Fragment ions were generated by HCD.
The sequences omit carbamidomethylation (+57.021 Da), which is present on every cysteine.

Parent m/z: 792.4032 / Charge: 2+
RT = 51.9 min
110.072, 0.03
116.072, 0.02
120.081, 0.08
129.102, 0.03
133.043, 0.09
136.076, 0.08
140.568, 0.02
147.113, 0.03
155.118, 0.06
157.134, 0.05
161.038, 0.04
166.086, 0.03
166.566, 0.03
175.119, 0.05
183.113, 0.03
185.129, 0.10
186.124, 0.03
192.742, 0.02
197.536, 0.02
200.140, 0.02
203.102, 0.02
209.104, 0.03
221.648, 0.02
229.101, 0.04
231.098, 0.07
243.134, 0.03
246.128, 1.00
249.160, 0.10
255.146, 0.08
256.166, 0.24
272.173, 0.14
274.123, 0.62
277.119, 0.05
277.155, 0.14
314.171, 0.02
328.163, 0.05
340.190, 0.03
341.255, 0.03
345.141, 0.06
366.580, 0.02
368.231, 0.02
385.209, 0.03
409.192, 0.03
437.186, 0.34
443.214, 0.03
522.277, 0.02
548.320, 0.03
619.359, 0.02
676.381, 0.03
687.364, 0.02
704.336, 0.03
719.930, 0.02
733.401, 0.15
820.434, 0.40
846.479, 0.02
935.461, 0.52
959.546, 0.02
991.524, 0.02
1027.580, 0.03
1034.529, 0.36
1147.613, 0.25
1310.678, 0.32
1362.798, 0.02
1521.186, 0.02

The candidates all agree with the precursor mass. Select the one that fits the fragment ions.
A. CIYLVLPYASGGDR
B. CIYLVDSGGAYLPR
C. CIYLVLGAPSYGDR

The peptide is CIYLVDSGGAYLPR (B).

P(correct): 0.99
Fragment ions: 246.128: a2; 274.123: b2; 935.461: y9; 820.434: y8; 1034.529: y10; 437.186: b3; 1310.678: y12; 1147.613: y11; 733.401: y7; 272.173: y2; 277.155: int. IY; 249.160: int. IY-CO; 133.043: a1; 255.146: y2-NH3; 136.076: immonium Y; 175.119: y1; 676.381: y6; 548.320: y4; 409.192: a3; 619.359: y5; 368.231: y3-NH3